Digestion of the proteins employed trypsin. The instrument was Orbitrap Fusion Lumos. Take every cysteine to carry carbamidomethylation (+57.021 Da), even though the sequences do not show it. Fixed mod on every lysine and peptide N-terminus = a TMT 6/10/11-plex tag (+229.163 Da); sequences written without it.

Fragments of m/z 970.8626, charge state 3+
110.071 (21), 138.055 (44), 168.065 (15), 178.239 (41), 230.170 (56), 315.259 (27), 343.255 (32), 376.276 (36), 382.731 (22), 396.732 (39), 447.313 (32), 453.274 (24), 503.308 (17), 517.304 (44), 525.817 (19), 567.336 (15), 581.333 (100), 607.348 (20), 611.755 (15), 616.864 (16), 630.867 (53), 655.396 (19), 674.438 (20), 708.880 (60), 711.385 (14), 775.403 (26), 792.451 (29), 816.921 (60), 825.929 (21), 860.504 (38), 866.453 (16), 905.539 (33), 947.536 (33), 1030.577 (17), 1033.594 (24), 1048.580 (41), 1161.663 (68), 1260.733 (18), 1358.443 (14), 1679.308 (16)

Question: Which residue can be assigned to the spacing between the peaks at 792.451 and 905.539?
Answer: The interval measures 113.088 and matches leucine or isoleucine (L/I), residue mass 113.084.

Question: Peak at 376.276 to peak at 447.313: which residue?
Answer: Peak-to-peak difference 71.037; matches alanine (A), residue mass 71.037.

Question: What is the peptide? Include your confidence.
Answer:
1. IPQSHIQQVCETVLTSGENLAK, probability 98%

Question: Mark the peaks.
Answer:
H immonium 110.071
tag ion 230.170
a1+ 315.259
b1+ 343.255
y1+ 376.276
b5++ 396.732
y2+ 447.313
b6++ 453.274
b7++ 517.304
b8++ 581.333
b9++ 630.867
b4+ 655.396
y4+ 674.438
b11++ 775.403
b5+ 792.451
b12-H2O++ 816.921
b12++ 825.929
y6+ 860.504
b13-H2O++ 866.453
b6+ 905.539
y7+ 947.536
y8-H2O+ 1030.577
b7+ 1033.594
y8+ 1048.580
b8+ 1161.663
b9+ 1260.733

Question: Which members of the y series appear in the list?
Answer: y1, y2, y4, y6, y7 and y8.

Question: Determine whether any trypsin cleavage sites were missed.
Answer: None.

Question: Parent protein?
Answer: Glutathione S-transferase LANCL1 (LANCL1, A0ABI7Z5W9), residues 183 to 204.